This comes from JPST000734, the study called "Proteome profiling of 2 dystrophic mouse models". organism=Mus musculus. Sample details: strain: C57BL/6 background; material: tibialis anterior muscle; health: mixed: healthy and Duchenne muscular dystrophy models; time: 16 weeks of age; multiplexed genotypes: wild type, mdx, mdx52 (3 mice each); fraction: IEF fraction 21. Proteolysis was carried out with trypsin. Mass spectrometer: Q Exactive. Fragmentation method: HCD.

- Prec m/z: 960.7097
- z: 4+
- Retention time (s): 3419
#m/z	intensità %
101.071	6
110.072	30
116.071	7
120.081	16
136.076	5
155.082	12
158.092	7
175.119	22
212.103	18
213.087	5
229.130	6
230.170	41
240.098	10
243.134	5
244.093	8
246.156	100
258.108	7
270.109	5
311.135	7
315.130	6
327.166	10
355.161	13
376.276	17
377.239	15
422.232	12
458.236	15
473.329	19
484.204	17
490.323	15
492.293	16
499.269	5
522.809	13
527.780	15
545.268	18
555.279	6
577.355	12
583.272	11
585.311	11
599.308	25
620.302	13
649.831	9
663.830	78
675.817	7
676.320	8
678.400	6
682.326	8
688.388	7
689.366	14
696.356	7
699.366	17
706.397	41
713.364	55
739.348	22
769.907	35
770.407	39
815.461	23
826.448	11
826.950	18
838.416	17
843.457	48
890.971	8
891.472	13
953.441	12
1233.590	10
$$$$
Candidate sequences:
#1 (+229.16)-FLSEHPGGE(+14.02)EVLLEQAGADATESFEDVGHSPDAR 80%
#2 (+229.16)-FLSEHPGGEE(+14.02)VLLEQAGADATESFEDVGHSPDAR 5%
Localization is not certain.
Observed mass: 3838.810 Da
Interpreted peaks, assuming the first:
101.071	Imm-Q
110.072	Imm-H
120.081	Imm-F
155.082	internal PG
158.092	y1-NH3
175.119	y1
212.103	internal PGG
213.087	internal PD
229.130	y2-NH3
230.170	intact tag
240.098	internal EQ-H2O
243.134	internal LE
244.093	internal GAD
246.156	y2
258.108	internal EQ
315.130	internal AGAD
355.161	internal PGGE(+14.02)
377.239	b1
422.232	b5(2+)
458.236	y4
484.204	internal PGGE(+14.02)E
490.323	b2
499.269	b7(2+)
527.780	b8(2+)
545.268	y5
577.355	b3
583.272	internal PGGE(+14.02)EV
599.308	b9(2+)
663.830	b10(2+)
678.400	a4
682.326	y6
688.388	b4-H2O
706.397	b4
713.364	b11(2+)
739.348	y7
769.907	b12(2+)
770.407	b12(2+) 13C
815.461	a5
826.448	b13(2+)
826.950	b13(2+) 13C
838.416	y8
843.457	b5
890.971	b14(2+)
891.472	b14(2+) 13C
953.441	y9